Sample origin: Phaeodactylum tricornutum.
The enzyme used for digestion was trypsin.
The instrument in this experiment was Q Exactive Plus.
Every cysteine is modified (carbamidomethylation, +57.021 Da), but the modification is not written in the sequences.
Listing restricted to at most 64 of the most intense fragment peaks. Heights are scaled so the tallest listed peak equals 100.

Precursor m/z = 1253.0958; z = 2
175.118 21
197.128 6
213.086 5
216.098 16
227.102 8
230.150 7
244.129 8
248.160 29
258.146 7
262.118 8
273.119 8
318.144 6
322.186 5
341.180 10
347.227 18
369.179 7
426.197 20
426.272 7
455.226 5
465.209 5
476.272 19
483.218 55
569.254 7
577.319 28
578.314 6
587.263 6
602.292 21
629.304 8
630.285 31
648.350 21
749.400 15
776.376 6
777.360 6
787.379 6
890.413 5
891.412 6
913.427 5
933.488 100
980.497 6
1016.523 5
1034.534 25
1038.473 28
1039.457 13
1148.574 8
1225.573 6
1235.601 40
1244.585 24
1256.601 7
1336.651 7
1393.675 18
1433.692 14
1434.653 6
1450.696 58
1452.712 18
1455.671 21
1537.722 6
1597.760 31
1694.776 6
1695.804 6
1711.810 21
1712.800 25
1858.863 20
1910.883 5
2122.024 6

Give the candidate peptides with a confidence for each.
QSGLGGFFNFGGTSNTPSTATEVTK
Confidence: 99%

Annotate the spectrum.
216.10 → b2
230.15 → y2-H2O
248.16 → y2
258.15 → int. SGL
262.12 → int. FN
273.12 → b3
347.23 → y3
369.18 → b4-NH3
426.20 → b5-NH3
476.27 → y4
483.22 → b6-NH3
577.32 → y5
587.26 → int. PSTATE
629.30 → b7-H2O
630.29 → b7-NH3
648.35 → y6
749.40 → y7
776.38 → b8-H2O
777.36 → b8-NH3
890.41 → b9-H2O
891.41 → b9-H2O isotope
933.49 → y9
1016.52 → y10-H2O
1034.53 → y10
1038.47 → b10-NH3
1148.57 → y11
1235.60 → y12
1244.59 → p-NH3^2+
1336.65 → y13
1393.68 → y14
1450.70 → y15
1597.76 → y16
1694.78 → y17-NH3
1711.81 → y17
1712.80 → y17 isotope
1858.86 → y18
1910.88 → b20-H2O